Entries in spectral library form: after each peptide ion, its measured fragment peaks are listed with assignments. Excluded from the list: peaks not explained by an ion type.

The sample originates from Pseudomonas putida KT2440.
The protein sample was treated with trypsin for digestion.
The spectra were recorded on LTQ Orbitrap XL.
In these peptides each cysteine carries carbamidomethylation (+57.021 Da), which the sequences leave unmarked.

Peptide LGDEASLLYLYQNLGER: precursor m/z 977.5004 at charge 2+
175.119 10 y1
286.139 11 b3
361.181 10 y3
373.134 5 internal GDEA
588.307 10 y5
668.323 7 b7-H2O
686.331 7 b7
716.364 17 y6
879.429 50 y7
992.515 47 y8
1155.579 100 y9
1268.664 62 y10
1381.757 18 y11
1468.769 31 y12
1539.802 3 y13
Match confidence: 99%

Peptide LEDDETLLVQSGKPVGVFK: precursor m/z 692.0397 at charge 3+
215.139 100 a2
243.134 47 b2
294.181 18 y2
358.158 3 b3
461.151 7 internal DDET
573.339 6 y11++
629.879 8 y12++
646.389 35 y6
686.420 6 y13++
736.951 7 y14++
831.502 7 y8
916.493 29 y17++
918.542 29 y9
981.018 6 y18++
1029.564 18 y10-NH3
1046.599 25 y10
1145.669 31 y11
1258.744 18 y12
Match confidence: 99%

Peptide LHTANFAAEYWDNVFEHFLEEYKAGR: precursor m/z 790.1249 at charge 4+
251.149 48 b2
625.325 8 y10++
684.342 50 b6
755.381 36 b7
763.373 53 y12++
826.417 36 b8
852.414 8 y7
869.927 43 y14++
927.443 100 y15++
955.459 79 b9
965.495 20 y8
1020.484 78 y16++
1102.019 44 y17++
1112.571 40 y9
1118.516 19 b10
1249.619 28 y10
1525.733 9 y12
Match confidence: 99%

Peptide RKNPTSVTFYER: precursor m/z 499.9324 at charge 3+
136.076 4 imm Y
175.119 35 y1
290.172 4 b5-H2O++
399.247 14 b3
467.224 36 y3
614.291 58 y4
715.339 100 y5
814.405 17 y6
901.438 55 y7
Match confidence: 99%